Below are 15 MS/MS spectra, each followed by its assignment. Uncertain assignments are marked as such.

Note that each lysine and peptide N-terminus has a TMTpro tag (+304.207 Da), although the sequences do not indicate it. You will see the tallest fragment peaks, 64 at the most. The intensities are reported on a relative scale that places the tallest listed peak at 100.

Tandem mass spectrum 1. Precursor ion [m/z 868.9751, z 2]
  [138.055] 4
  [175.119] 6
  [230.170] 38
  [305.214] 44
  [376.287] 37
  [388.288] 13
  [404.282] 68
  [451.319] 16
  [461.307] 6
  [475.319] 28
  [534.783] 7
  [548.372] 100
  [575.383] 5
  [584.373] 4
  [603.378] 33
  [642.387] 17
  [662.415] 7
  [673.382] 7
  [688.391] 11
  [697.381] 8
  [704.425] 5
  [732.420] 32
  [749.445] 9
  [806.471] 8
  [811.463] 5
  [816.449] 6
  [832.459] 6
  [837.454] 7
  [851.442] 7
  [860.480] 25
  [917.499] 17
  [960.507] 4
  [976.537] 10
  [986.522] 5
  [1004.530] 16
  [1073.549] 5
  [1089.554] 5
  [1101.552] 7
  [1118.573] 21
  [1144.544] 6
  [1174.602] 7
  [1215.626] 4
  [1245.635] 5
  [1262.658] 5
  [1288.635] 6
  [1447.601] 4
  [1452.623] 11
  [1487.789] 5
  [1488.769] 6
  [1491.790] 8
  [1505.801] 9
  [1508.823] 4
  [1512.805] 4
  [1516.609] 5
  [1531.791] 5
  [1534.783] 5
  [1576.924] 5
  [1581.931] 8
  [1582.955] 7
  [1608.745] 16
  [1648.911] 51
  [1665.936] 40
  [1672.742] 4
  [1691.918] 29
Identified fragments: none
Best match: none found

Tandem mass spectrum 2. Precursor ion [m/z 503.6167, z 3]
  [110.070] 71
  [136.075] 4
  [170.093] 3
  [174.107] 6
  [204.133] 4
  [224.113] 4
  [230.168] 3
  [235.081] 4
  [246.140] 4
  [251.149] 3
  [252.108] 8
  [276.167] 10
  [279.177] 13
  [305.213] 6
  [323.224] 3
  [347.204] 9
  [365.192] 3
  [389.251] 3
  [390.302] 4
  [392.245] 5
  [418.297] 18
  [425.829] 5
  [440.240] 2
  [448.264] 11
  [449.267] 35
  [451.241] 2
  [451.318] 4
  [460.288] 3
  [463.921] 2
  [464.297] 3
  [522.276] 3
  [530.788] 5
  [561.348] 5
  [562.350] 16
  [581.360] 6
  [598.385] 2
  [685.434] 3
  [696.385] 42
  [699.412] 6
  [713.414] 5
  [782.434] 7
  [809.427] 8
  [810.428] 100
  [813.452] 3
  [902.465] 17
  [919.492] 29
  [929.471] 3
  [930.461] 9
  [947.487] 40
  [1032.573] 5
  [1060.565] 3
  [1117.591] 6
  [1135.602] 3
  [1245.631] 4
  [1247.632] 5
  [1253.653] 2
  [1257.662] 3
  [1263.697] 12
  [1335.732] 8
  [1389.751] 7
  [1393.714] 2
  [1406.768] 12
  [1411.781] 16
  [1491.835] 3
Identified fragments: none
Best match: unknown

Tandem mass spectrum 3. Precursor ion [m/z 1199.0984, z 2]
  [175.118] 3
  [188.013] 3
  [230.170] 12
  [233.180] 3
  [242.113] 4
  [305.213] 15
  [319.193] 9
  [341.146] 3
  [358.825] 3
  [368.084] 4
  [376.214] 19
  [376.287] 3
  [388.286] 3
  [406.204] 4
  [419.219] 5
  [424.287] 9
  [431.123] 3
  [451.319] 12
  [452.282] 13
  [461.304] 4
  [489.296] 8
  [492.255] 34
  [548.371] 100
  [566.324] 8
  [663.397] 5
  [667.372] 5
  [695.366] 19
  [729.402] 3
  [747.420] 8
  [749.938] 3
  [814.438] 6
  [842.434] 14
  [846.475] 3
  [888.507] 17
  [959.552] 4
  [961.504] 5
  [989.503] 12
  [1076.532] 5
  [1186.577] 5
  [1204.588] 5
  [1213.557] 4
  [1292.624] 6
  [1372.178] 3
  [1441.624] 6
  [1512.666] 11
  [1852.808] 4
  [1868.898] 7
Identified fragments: none
Best match: unknown

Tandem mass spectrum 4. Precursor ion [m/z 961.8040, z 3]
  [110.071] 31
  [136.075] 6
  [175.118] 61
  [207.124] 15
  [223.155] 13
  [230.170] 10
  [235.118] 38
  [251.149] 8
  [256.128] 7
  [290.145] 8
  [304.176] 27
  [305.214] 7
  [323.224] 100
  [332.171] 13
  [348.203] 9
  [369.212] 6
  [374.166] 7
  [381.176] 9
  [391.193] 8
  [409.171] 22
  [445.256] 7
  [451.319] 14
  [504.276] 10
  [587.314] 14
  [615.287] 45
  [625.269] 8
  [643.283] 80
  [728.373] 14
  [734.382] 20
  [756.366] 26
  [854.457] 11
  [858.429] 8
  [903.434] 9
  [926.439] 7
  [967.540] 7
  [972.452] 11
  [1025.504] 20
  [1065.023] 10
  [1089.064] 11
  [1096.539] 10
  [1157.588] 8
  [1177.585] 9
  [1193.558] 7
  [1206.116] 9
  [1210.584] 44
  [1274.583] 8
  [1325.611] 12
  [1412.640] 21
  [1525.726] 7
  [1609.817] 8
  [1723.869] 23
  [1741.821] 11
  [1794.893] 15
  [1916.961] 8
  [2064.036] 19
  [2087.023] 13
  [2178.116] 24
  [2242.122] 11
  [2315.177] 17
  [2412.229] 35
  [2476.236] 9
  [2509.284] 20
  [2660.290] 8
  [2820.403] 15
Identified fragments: none
Best match: not identified

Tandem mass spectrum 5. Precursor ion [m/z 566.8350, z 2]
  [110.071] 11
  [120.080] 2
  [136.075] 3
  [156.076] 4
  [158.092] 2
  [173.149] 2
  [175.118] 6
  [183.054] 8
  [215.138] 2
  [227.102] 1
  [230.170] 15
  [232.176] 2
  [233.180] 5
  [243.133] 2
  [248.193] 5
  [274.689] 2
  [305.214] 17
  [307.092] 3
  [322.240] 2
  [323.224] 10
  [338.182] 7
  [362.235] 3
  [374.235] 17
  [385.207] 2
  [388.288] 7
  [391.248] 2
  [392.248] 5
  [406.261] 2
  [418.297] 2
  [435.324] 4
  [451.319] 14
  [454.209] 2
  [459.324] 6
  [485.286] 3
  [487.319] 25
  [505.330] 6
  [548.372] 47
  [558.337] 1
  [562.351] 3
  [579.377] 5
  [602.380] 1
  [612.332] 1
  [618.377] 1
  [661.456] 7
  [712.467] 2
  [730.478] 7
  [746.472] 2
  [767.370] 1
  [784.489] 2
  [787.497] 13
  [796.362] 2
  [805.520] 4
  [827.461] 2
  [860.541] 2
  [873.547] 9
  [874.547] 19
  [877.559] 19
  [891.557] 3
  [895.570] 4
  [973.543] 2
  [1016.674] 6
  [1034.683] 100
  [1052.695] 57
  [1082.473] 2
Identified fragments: none
Best match: unidentified

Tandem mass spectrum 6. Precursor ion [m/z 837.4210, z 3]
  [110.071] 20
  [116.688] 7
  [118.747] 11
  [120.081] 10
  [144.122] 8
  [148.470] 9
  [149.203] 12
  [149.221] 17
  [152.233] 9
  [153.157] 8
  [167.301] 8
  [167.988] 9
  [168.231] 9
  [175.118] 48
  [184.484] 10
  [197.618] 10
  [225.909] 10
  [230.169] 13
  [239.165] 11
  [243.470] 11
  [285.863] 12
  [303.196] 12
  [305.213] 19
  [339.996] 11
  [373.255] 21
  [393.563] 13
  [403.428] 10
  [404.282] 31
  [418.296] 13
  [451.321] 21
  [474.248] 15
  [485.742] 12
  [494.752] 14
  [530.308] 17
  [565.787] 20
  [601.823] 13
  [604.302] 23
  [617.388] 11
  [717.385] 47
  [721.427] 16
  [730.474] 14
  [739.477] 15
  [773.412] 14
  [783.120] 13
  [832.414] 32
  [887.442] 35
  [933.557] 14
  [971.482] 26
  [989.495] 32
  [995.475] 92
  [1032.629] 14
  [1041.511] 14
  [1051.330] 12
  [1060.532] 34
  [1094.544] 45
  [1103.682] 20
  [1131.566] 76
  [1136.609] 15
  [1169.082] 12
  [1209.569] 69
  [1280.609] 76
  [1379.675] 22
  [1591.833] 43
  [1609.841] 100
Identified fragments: none
Best match: none found

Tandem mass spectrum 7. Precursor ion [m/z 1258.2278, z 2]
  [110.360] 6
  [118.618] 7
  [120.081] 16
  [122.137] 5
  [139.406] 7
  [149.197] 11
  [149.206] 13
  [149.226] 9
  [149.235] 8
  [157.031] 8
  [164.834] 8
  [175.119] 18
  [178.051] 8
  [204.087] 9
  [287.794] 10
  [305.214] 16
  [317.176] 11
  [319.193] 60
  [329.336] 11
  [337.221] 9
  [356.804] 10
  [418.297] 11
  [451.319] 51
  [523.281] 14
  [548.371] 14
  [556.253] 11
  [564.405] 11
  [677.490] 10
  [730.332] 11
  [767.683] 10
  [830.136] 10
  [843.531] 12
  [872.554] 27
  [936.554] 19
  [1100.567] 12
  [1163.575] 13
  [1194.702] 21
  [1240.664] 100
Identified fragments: none
Best match: no reliable match

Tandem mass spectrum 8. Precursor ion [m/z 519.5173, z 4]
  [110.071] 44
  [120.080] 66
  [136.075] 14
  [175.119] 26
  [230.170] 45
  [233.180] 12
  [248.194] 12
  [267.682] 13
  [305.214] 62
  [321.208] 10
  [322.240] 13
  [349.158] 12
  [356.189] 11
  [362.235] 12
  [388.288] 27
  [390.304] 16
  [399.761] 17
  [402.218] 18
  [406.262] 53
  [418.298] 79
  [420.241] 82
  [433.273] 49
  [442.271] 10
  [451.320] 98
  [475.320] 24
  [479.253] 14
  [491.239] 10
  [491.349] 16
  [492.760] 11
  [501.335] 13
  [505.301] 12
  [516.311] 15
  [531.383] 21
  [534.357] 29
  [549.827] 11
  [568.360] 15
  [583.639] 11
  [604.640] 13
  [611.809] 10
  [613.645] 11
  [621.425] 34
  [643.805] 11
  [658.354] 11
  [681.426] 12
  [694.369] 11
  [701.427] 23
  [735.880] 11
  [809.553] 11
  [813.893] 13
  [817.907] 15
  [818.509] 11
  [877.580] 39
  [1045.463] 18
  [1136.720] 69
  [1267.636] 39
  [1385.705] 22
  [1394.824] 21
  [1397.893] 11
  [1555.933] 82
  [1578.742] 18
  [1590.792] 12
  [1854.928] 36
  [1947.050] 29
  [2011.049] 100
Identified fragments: none
Best match: none found

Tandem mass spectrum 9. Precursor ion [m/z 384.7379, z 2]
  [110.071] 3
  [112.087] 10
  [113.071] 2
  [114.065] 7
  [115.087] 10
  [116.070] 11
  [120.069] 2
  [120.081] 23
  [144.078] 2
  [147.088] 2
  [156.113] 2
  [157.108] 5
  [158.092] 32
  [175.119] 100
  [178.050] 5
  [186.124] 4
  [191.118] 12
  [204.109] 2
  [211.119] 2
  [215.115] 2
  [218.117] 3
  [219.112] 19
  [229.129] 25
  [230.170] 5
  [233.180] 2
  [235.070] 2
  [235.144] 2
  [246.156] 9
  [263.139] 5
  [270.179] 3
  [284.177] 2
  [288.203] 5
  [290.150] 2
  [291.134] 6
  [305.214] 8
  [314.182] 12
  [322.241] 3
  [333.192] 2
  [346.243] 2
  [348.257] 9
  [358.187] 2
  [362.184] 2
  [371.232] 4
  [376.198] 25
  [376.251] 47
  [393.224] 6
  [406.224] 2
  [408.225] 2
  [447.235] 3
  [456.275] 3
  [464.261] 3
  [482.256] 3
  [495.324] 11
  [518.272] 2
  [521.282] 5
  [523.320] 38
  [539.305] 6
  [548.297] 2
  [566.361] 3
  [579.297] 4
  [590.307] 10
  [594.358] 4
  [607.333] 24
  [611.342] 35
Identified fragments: none
Best match: no reliable match

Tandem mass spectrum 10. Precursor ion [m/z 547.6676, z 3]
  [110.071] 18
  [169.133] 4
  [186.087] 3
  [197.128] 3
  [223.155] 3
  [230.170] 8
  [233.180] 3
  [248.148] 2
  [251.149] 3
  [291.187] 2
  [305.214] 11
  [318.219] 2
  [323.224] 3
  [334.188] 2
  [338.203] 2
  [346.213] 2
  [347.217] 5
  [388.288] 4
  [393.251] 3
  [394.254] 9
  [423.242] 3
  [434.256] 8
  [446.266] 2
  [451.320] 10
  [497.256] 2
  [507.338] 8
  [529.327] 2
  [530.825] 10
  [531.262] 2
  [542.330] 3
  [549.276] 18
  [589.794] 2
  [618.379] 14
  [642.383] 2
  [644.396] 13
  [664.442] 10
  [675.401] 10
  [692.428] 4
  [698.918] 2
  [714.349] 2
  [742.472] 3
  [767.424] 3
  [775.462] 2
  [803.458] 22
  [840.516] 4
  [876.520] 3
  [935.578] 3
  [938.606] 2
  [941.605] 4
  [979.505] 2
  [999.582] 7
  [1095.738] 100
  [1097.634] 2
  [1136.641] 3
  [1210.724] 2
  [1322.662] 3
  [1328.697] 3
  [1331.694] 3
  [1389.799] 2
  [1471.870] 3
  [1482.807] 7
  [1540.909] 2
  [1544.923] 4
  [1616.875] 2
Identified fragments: none
Best match: no peptide assigned

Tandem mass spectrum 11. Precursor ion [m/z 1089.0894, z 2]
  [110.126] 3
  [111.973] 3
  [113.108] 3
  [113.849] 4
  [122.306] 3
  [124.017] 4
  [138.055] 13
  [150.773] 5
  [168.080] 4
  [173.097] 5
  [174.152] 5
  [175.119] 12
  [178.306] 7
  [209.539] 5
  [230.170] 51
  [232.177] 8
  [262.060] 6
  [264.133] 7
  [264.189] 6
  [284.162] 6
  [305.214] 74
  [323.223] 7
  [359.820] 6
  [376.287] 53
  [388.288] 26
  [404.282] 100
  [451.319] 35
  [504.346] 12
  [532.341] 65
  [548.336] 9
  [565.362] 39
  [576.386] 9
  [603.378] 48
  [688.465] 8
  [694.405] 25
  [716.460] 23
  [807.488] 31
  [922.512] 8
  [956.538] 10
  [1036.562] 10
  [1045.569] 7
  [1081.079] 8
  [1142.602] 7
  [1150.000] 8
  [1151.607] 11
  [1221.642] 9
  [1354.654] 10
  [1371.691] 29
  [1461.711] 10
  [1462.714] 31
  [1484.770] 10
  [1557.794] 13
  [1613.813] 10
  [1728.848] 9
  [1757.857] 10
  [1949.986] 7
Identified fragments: none
Best match: not identified

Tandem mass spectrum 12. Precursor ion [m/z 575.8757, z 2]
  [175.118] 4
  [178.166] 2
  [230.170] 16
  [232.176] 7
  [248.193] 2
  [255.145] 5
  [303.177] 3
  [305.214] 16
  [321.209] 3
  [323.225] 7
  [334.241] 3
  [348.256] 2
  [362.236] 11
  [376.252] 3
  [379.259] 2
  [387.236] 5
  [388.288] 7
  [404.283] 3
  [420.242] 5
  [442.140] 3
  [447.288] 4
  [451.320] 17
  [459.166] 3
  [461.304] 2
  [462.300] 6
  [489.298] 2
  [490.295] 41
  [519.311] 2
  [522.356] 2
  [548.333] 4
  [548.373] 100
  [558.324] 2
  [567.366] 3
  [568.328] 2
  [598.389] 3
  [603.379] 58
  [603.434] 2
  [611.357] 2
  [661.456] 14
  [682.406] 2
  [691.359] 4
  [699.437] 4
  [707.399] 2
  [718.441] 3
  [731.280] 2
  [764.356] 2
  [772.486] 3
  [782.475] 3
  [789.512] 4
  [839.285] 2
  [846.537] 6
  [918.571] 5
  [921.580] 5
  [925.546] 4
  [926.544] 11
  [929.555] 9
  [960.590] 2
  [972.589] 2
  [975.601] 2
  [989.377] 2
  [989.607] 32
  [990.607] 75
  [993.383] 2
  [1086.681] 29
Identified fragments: none
Best match: none found

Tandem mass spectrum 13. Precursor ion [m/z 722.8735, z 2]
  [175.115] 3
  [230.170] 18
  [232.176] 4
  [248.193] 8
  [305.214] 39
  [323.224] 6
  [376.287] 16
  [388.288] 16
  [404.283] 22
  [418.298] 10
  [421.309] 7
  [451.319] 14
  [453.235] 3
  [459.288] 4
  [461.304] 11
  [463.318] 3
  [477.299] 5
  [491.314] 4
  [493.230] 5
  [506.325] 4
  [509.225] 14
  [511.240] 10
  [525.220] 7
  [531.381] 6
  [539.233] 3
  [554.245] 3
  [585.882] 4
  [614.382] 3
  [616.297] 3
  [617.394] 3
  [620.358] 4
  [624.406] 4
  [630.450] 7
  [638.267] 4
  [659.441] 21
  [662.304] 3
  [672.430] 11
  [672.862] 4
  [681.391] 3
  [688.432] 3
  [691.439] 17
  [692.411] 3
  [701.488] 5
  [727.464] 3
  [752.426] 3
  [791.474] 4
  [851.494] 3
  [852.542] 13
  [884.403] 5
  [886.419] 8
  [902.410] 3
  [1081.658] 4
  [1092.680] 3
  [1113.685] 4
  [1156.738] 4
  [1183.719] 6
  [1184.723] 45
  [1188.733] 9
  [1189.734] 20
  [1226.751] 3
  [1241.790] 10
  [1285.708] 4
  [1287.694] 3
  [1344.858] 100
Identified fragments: none
Best match: unidentified

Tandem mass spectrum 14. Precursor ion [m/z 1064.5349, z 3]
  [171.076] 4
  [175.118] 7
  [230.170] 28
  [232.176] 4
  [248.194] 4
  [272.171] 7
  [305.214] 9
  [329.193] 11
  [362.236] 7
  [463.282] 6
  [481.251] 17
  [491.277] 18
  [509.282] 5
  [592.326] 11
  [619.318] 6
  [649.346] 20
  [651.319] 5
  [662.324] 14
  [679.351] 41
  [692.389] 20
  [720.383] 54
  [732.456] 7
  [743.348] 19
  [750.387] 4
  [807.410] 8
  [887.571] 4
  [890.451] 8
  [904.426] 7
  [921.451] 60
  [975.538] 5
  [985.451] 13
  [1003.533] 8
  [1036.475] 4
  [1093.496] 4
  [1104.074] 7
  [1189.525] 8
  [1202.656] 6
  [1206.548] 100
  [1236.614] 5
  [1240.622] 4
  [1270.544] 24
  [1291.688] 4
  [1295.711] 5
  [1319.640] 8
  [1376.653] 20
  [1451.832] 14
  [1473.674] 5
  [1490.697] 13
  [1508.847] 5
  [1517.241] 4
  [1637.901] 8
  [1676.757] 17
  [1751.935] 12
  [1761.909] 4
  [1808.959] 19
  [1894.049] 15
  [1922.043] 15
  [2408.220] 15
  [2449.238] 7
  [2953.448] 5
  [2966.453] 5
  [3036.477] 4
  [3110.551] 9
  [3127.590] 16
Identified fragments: none
Best match: no confident match

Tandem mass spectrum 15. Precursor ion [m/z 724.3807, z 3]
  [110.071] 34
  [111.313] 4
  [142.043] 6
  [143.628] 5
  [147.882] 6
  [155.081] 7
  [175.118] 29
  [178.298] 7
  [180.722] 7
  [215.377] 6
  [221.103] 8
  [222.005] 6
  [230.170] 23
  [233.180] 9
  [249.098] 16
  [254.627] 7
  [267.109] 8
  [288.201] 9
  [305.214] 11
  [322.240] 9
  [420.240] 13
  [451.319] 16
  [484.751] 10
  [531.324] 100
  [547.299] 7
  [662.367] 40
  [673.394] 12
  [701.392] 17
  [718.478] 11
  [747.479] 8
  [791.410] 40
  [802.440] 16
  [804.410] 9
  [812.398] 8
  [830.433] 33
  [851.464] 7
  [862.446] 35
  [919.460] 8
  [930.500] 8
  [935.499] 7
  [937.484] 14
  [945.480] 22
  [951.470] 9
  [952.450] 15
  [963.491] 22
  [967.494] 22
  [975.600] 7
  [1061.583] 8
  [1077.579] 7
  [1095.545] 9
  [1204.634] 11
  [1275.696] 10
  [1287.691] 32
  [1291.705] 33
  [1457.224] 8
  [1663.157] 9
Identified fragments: none
Best match: unidentified

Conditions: The sample was taken from Mus musculus. Peptides were produced with trypsin as the protease. Recorded on Orbitrap Fusion Lumos.